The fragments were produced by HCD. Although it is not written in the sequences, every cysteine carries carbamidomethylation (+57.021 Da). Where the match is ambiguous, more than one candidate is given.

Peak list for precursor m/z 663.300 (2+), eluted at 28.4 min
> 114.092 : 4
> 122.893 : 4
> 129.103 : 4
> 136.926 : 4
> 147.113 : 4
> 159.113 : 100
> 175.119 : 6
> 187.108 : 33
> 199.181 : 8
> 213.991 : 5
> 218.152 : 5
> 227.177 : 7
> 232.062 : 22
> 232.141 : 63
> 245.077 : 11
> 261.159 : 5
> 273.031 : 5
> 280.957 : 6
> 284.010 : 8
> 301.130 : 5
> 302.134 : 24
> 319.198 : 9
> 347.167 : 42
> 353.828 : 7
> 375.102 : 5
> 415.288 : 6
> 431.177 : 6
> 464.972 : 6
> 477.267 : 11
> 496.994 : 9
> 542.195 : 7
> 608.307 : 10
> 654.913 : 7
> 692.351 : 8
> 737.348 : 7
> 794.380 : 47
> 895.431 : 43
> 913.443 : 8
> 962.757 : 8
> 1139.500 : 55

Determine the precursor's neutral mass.
Subtract 1.00728 from the m/z and multiply the result by 2: 1324.585 Da.

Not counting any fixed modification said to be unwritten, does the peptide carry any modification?
Yes, it bears deamidation on Q7.

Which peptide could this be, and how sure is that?
SVDETGQ(deam)MSATAK (confidence 0.99)

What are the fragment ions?
129.103 y1-18, 147.113 y1, 159.113 a2, 187.108 b2, 218.152 y2, 245.077 internal-DE, 302.134 b3, 319.198 y3, 431.177 b4, 477.267 y5, 608.307 y6, 737.348 y7, 794.380 y8, 895.431 y9, 1139.500 y11

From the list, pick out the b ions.
b2, b3 and b4.

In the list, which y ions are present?
y1, y2, y3, y5, y6, y7, y8, y9 and y11.